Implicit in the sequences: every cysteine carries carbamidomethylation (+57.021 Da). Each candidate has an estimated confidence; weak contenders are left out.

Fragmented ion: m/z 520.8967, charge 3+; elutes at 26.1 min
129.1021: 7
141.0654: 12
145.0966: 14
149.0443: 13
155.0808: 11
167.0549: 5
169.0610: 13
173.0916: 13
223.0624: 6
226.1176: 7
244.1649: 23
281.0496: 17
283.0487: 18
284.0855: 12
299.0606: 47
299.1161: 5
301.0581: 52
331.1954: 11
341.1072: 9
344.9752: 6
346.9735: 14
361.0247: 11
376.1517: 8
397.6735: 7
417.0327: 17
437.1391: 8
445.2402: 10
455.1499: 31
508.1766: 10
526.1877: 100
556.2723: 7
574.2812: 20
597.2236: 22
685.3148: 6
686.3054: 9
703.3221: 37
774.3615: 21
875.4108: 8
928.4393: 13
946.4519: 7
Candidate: [Carbamyl]-SGNGNAAATAEENSPK - 99%
Modifications: carbamylation on the N-terminus
Calculated mass: 1559.6812 Da
Error: -8.3 ppm
Bonds covered: 8 of 15
Protein: Porphobilinogen deaminase (HMBS, P08397)
Position in protein: 2-17
Precursor neutral mass: 1559.668 Da
Residues whose order the peaks leave open: S1-A7, P15-K16
Ion assignments:
129.1021: y1-H2O
244.1649: y2
331.1954: y3
445.2402: y4
556.2723: y5-H2O
574.2812: y5
685.3148: y6-H2O
686.3054: y6-NH3
703.3221: y6
774.3615: y7
875.4108: y8
928.4393: y9-H2O
946.4519: y9

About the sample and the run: The sample derives from Homo sapiens. Enzyme: trypsin. Fragmentation mode: HCD.